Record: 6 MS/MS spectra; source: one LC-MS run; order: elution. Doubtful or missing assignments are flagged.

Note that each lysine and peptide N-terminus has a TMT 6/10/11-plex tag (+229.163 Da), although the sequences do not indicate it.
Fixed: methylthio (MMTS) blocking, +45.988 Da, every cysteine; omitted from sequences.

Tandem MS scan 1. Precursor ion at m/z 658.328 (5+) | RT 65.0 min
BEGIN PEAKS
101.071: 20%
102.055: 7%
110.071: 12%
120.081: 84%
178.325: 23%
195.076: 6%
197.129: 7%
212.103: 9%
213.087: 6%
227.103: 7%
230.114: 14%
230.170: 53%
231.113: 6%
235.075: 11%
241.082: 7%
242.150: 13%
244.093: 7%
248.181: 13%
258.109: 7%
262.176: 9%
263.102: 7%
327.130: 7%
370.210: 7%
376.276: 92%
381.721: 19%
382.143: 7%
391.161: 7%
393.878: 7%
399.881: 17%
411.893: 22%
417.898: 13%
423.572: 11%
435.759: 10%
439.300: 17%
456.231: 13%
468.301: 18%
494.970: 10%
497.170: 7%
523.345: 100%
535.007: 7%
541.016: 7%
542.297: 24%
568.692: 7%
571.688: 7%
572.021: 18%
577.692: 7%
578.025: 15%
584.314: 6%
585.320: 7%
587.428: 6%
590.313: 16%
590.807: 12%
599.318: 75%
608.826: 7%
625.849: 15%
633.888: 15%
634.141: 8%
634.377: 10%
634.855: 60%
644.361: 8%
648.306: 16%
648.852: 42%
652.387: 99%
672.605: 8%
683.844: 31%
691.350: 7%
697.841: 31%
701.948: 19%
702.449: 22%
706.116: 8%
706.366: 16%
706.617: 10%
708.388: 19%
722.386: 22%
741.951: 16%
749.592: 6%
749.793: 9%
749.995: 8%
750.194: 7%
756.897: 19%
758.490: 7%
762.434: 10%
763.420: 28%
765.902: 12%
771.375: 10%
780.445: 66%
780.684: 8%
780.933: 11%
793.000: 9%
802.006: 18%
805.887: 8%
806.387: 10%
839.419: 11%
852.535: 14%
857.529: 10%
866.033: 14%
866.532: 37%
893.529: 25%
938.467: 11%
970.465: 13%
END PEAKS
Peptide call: RRAGAEGSS[Phospho]NVFSM[Oxidation]FDQTQIQEFK
Reliability: 0.50
Competing matches: RRAGAEGS[Phospho]SNVFSM[Oxidation]FDQTQIQEFK [0.45]
These differ only in where the modification sits.
Measured neutral mass: 3286.604 Da
Fragment assignments for the leading candidate:
- 376.28: y1
- 523.35: y2
- 262.18: y2(2+)
- 652.39: y3
- 780.45: y4
- 893.53: y5
- 625.85: y8(2+)
- 756.90: y10(2+)
- 435.76: b6(2+)
- 648.31: b10(2+)
- 697.84: b11(2+)
- 771.38: b12(2+)
- 634.38: y3-H2O
- 762.43: y4-H2O
- 763.42: y4-NH3
- 381.72: y4-H2O(2+)
- 938.47: y13-H2O(2+)
- 542.30: b9-H3PO4(2+)
- 599.32: b10-H3PO4(2+)
- 648.85: b11-H3PO4(2+)
- 722.39: b12-H3PO4(2+)
- 765.90: b13-H3PO4(2+)
- 805.89: b13-H2O(2+)
- 839.42: b14-H3PO4(2+)
- 970.47: b16-H3PO4(2+)
- 212.10: internal-QT-H2O
- 230.11: internal-QT
- 235.08: internal-SM[Oxidation]
- 242.15: internal-QI
- 244.09: internal-DQ
- 258.11: internal-QE
- 263.10: internal-FD
- 370.21: internal-QIQ
- 382.14: internal-FSM[Oxidation]
- 391.16: internal-FDQ
- 497.17: internal-SM[Oxidation]FD
- 101.07: Q immonium
- 102.06: E immonium
- 120.08: F immonium
- 230.17: cleaved tag
- 806.39: b13-H2O(2+) isotope

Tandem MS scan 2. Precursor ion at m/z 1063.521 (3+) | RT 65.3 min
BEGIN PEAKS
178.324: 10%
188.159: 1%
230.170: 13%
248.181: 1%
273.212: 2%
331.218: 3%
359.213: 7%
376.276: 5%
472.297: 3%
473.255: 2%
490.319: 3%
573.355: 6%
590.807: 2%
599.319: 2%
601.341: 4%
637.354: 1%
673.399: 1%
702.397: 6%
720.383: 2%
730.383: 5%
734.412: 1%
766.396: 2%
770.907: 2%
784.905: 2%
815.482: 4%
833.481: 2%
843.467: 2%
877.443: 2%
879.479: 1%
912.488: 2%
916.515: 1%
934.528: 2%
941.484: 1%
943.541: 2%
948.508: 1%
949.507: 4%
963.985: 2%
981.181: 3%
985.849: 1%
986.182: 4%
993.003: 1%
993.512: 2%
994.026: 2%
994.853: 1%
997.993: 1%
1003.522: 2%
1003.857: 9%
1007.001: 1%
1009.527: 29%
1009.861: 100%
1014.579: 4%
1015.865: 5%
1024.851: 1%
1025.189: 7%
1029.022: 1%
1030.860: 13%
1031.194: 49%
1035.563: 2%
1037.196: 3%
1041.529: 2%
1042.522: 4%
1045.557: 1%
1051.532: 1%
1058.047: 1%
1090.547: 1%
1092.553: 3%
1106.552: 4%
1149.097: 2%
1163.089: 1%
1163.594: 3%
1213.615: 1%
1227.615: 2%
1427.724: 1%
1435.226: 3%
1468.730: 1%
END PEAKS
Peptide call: ELEEIS[Phospho]ERLEEAGGATSAQIEM[Oxidation]NK
Reliability: 0.99
Competing matches: none in contention
Monoisotopic mass: 3187.5362 Da | Share of listed intensity explained: 29% | Measured neutral mass: 3187.541 Da
Fragment assignments:
- 376.28: y1
- 490.32: y2
- 637.35: y3
- 766.40: y4
- 879.48: y5
- 359.21: b1
- 472.30: b2
- 601.34: b3
- 730.38: b4
- 843.47: b5
- 573.36: y3-CH4SO
- 702.40: y4-CH4SO
- 815.48: y5-CH4SO
- 943.54: y6-CH4SO
- 1014.58: y7-CH4SO
- 912.49: b6-H3PO4
- 1041.53: b7-H3PO4
- 599.32: b8-H3PO4(2+)
- 720.38: b10-H3PO4(2+)
- 784.91: b11-H3PO4(2+)
- 877.44: b14-H3PO4(2+)
- 1007.00: b17-H3PO4(2+)
- 1042.52: b18-H3PO4(2+)
- 1106.55: b19-H3PO4(2+)
- 1163.09: b20-H3PO4(2+)
- 1227.62: b21-H3PO4(2+)
- 331.22: a1
- 1030.86: parent-H3PO4(3+)
- 230.17: cleaved tag
- 1163.59: b20-H3PO4(2+) isotope

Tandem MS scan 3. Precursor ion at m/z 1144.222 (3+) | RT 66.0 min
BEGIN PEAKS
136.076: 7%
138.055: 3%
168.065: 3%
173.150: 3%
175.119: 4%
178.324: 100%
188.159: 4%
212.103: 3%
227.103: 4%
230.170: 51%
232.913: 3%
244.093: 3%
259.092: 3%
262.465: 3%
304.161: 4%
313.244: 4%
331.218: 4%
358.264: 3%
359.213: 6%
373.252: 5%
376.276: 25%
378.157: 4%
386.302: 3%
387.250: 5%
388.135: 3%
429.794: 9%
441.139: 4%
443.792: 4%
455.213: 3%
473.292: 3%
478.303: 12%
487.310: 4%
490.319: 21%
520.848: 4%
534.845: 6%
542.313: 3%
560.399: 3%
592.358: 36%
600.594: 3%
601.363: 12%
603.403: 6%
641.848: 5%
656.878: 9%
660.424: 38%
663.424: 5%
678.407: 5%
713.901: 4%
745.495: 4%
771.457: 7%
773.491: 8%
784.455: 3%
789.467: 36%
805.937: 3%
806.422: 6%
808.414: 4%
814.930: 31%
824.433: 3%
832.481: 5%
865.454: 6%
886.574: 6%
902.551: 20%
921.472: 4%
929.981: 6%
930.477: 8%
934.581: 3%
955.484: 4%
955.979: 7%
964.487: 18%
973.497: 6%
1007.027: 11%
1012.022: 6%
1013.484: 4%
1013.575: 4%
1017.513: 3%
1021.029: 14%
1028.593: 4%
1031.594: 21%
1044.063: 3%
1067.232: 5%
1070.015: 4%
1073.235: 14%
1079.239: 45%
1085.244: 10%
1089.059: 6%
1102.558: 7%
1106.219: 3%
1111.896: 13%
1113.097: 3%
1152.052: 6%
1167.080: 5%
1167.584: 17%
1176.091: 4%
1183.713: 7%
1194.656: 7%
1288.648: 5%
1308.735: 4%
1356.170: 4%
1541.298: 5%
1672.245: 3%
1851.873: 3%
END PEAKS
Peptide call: EGKLS[Phospho]LDEGGSDTES[Phospho]LYEIEGLNK
Reliability: 0.95
Competing matches: none in contention
Monoisotopic mass: 3429.6450 Da | Share of listed intensity explained: 47% | Measured neutral mass: 3429.644 Da
Fragment assignments:
- 376.28: y1
- 490.32: y2
- 603.40: y3
- 660.42: y4
- 789.47: y5
- 902.55: y6
- 1031.59: y7
- 1194.66: y8
- 359.21: b1
- 773.49: b3
- 387.25: b3(2+)
- 886.57: b4
- 443.79: b4(2+)
- 358.26: y1-H2O
- 473.29: y2-NH3
- 771.46: y5-H2O
- 1013.58: y7-H2O
- 478.30: b5-H3PO4(2+)
- 534.85: b6-H3PO4(2+)
- 1183.71: b7-H3PO4
- 592.36: b7-H3PO4(2+)
- 656.88: b8-H3PO4(2+)
- 713.90: b10-H3PO4(2+)
- 814.93: b12-H3PO4(2+)
- 865.45: b13-H3PO4(2+)
- 929.98: b14-H3PO4(2+)
- 1013.48: b15-H3PO4(2+)
- 1070.02: b16-H3PO4(2+)
- 331.22: a1
- 745.50: a3
- 244.09: internal-EGG
- 136.08: Y immonium
- 230.17: cleaved tag
- 930.48: b14-H3PO4(2+) isotope

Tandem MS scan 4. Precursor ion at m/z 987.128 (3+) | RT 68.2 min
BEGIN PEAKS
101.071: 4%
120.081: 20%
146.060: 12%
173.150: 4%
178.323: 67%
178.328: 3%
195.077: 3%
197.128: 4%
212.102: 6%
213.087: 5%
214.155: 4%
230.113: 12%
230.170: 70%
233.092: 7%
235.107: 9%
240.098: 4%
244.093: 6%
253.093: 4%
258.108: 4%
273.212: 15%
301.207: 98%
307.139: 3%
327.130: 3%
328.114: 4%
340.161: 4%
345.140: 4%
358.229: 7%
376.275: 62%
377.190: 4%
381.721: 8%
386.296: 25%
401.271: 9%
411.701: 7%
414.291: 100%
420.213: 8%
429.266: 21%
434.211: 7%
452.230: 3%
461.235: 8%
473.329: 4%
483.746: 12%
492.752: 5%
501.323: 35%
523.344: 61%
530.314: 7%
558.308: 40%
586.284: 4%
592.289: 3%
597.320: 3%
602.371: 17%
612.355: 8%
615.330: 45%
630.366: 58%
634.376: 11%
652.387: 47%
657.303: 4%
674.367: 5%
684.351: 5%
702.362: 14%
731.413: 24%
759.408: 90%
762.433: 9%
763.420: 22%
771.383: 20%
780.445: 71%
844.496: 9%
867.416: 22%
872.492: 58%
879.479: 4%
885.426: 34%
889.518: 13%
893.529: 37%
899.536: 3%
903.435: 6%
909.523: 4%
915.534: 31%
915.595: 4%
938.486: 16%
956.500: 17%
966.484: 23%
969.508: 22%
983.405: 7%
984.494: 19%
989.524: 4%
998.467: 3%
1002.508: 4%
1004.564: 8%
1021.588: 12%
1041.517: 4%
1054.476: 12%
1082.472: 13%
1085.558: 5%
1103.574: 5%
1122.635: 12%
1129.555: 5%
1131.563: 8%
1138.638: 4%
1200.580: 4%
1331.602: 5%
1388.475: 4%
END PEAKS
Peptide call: AGAEGSS[Phospho]NVFSMFDQTQIQEFK
Reliability: 0.90
Competing matches: none in contention
Monoisotopic mass: 2958.3876 Da | Share of listed intensity explained: 51% | Measured neutral mass: 2958.362 Da
Fragment assignments:
- 376.28: y1
- 523.34: y2
- 652.39: y3
- 780.45: y4
- 893.53: y5
- 1021.59: y6
- 1122.64: y7
- 301.21: b1
- 358.23: b2
- 429.27: b3
- 558.31: b4
- 615.33: b5
- 702.36: b6
- 983.41: b8
- 1082.47: b9
- 634.38: y3-H2O
- 762.43: y4-H2O
- 763.42: y4-NH3
- 381.72: y4-H2O(2+)
- 1004.56: y6-NH3
- 597.32: b5-H2O
- 684.35: b6-H2O
- 771.38: b7-H3PO4
- 885.43: b8-H3PO4
- 984.49: b9-H3PO4
- 1131.56: b10-H3PO4
- 273.21: a1
- 401.27: a3
- 530.31: a4
- 674.37: a6
- 1054.48: a9
- 212.10: internal-QT-H2O
- 230.11: internal-QT
- 235.11: internal-FS
- 240.10: internal-QE-H2O
- 244.09: internal-DQ
- 258.11: internal-QE
- 327.13: internal-DQT-H2O
- 345.14: internal-DQT
- 101.07: Q immonium
- 120.08: F immonium
- 230.17: cleaved tag

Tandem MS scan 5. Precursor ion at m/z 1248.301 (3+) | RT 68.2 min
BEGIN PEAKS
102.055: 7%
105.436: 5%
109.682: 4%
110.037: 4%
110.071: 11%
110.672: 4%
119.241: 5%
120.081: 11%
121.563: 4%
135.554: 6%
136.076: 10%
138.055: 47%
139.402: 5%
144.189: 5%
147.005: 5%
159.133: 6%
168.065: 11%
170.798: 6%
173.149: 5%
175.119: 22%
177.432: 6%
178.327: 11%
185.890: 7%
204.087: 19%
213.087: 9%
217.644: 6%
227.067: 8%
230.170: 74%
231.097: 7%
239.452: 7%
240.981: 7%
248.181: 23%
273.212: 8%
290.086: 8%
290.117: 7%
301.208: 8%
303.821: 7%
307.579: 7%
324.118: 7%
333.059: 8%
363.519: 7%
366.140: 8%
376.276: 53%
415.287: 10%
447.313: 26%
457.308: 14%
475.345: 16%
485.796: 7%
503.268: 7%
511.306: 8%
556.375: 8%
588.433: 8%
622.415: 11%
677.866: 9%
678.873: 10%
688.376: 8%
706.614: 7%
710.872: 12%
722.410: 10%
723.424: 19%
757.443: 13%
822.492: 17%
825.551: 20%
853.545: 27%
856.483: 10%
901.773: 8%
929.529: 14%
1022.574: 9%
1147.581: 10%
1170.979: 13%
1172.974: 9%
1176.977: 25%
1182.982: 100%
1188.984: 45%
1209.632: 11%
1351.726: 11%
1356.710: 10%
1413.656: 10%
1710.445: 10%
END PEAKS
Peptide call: ARVPTVPPRPGSS[Phospho]LSGSIENLES[Phospho]EAVFEAK
Reliability: 0.35
Competing matches: ARVPTVPPRPGS[Phospho]SLSGSIENLES[Phospho]EAVFEAK [0.15]; ARVPTVPPRPGSS[Phospho]LSGS[Phospho]IENLESEAVFEAK [0.10]; ARVPTVPPRPGSS[Phospho]LS[Phospho]GSIENLESEAVFEAK [0.10]
These differ only in where the modification sits.
Measured neutral mass: 3741.881 Da
Fragment assignments for the leading candidate:
- 376.28: y1
- 447.31: y2
- 723.42: y4
- 822.49: y5
- 1022.57: y7
- 301.21: b1
- 457.31: b2
- 556.38: b3
- 853.55: b6
- 757.44: b13-H3PO4(2+)
- 929.53: b17-H3PO4(2+)
- 273.21: a1
- 825.55: a6
- 102.06: E immonium
- 120.08: F immonium
- 230.17: cleaved tag

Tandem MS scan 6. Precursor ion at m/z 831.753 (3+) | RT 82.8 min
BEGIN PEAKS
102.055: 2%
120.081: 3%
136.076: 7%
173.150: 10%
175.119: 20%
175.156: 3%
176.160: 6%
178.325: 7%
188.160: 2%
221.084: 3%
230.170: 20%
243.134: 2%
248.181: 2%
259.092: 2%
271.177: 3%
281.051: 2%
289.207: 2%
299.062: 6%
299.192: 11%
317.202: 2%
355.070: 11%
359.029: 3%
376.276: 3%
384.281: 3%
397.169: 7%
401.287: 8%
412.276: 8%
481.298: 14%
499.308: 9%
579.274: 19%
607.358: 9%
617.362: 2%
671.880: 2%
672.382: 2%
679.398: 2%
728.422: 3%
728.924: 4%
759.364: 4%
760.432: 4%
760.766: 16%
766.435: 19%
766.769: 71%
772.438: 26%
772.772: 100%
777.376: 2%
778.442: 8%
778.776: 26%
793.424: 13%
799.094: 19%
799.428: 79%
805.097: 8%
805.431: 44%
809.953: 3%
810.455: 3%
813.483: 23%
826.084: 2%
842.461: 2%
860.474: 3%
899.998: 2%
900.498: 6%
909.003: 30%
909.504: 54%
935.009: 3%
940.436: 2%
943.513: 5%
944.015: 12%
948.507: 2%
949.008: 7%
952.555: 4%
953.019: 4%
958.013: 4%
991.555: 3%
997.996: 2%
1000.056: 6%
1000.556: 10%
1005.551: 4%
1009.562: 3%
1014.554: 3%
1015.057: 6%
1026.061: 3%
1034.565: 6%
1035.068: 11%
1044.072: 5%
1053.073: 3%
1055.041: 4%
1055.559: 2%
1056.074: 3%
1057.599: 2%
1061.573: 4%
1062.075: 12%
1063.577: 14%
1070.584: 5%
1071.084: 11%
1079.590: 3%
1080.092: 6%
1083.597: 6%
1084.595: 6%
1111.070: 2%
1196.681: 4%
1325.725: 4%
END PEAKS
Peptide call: S[Phospho]LS[Phospho]PTYIELMRPVSELIR
Reliability: 0.95
Competing matches: S[Phospho]LSPT[Phospho]YIELMRPVSELIR [0.05]
These differ only in where the modification sits.
Monoisotopic mass: 2492.2354 Da | Share of listed intensity explained: 32% | Measured neutral mass: 2492.237 Da
Fragment assignments for the leading candidate:
- 175.12: y1
- 401.29: y3
- 617.36: y5
- 813.48: y7
- 607.36: y10(2+)
- 671.88: y11(2+)
- 728.42: y12(2+)
- 809.95: y13(2+)
- 860.47: y14(2+)
- 909.00: y15(2+)
- 397.17: b1
- 271.18: y2-NH3
- 952.56: y8-NH3
- 1083.60: y9-NH3
- 1196.68: y10-NH3
- 1325.73: y11-NH3
- 900.00: y15-H2O(2+)
- 900.50: y15-NH3(2+)
- 943.51: y16-H3PO4(2+)
- 1000.06: y17-H3PO4(2+)
- 412.28: b2-H3PO4
- 579.27: b3-H3PO4
- 777.38: b5-H3PO4
- 940.44: b6-H3PO4
- 998.00: b15-H3PO4(2+)
- 799.09: parent-H3PO4(3+)
- 826.08: parent-NH3(3+)
- 102.06: E immonium
- 136.08: Y immonium
- 230.17: cleaved tag
- 672.38: y11(2+) isotope
- 728.92: y12(2+) isotope
- 810.46: y13(2+) isotope
- 909.50: y15(2+) isotope
- 1000.56: y17-H3PO4(2+) isotope
- 1084.60: y9-NH3 isotope

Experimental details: The sample analysed here came from Mus musculus. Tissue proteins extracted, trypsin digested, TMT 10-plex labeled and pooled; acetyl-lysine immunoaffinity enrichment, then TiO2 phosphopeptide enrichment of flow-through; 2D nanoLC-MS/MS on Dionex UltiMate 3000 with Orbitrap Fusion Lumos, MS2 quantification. Sample conditions: strain: C57BL/6J; material: quadriceps muscle; extract: TiO2 phosphopeptide enrichment (acetyl-lysine flow-through); sex: male; mixed groups: young, aged, aged + Corylin, pooled reference. The sample was digested using trypsin. The spectra were recorded on Orbitrap Fusion Lumos.